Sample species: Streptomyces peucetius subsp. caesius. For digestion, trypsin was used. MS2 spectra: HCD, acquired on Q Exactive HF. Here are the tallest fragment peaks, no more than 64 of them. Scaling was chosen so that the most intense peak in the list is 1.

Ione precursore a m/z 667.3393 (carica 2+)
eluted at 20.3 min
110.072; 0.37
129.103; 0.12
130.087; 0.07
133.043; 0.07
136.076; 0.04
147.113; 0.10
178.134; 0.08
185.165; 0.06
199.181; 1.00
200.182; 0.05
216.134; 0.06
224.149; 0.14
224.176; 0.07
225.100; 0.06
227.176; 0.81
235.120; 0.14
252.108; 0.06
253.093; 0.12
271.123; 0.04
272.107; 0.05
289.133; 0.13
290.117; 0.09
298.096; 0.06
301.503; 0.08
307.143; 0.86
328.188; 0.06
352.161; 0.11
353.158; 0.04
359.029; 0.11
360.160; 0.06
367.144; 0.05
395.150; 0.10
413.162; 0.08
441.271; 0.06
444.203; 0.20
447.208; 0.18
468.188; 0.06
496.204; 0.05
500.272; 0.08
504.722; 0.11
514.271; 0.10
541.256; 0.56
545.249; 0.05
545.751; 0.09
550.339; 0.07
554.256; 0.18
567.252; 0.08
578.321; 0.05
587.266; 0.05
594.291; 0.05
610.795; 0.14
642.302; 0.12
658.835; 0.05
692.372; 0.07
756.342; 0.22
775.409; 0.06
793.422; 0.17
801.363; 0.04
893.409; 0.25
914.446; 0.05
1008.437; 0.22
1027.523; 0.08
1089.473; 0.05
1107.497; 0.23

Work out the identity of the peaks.
y1 +K	147.113
y2 +C[Carbamidomethyl]	307.143
y3 +H	444.203
y4 +P	541.256
y5 +T	642.302
y6 +N	756.342
y7 +H	893.409
y7++	447.208
y8 +D	1008.437
y8++	504.722
y9 +V	1107.497
y9++	554.256
y10++ +L	610.795
b2 +LL	227.176
b4 +VD	441.271
b5 +H	578.321
b6 +N	692.372
b7 +T	793.422
b9 +PH	1027.523
b9++	514.271
b10++ +C[Carbamidomethyl]	594.291
y1-H2O	129.103
y1-NH3	130.087
y2-H2O	289.133
y2-NH3	290.117
y8-NH3++	496.204
y9-H2O++	545.249
b7-H2O	775.409
a2	199.181
a5	550.339
internal DH-CO	225.100
internal PH	235.120
internal HN	252.108
internal DH	253.093
internal HC[Carbamidomethyl]	298.096
internal LVD	328.188
internal VDH	352.161
internal HNT	353.158
internal PHC[Carbamidomethyl]	395.150
imm H	110.072
imm C(cam)	133.043
a2 13C	200.182

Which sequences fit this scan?
LLVDHNTPHC[Carbamidomethyl]K
Confidence: very high, 99%

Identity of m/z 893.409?
The peak at m/z 893.409 is y7: the last 7 residues (HNTPHCK), charge 1+.